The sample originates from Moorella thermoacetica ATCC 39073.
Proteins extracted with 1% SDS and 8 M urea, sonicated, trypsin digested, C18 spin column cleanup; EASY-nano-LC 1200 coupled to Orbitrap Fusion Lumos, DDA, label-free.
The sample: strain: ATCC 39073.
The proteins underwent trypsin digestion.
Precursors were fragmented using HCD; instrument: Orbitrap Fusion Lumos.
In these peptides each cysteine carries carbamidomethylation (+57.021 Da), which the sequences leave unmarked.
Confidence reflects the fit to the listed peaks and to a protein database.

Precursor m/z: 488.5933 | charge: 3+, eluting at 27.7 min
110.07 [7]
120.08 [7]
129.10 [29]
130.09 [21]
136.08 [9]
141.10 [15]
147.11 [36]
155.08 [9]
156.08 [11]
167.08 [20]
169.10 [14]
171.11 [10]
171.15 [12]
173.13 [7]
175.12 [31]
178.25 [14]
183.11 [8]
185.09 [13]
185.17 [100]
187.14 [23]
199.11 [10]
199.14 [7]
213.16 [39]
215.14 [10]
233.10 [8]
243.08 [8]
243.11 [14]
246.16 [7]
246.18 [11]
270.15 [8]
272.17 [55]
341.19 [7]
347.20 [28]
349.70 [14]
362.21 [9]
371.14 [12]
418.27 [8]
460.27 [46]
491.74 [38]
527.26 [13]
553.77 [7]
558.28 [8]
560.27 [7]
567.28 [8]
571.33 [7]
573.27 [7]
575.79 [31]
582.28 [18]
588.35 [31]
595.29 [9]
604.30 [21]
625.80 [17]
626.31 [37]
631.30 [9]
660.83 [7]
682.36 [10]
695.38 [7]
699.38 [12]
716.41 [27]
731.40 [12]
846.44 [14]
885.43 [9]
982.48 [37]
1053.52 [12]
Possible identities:
1. VITPAPSETQATVK, carrying a sodium ion in place of a proton (+21.982 Da) at an undetermined site (probable)
Source protein: Copper amine oxidase-like protein (Moth_2343, Q2RG10)
Residues: 616-629
Neutral mass: 1462.758 Da
Fragment assignments: y1-H2O+ = 129.10; y1-NH3+ = 130.09; y1+ = 147.11; a2+ = 185.17; b2+ = 213.16; y2+ = 246.18; internal-TPA = 270.15; y4+ = 418.27; y9++ = 491.74; y10++ = 527.26; y11-NH3++ = 567.28; y11++ = 575.79; y12++ = 626.31; y8+ = 885.43; y9+ = 982.48; y10+ = 1053.52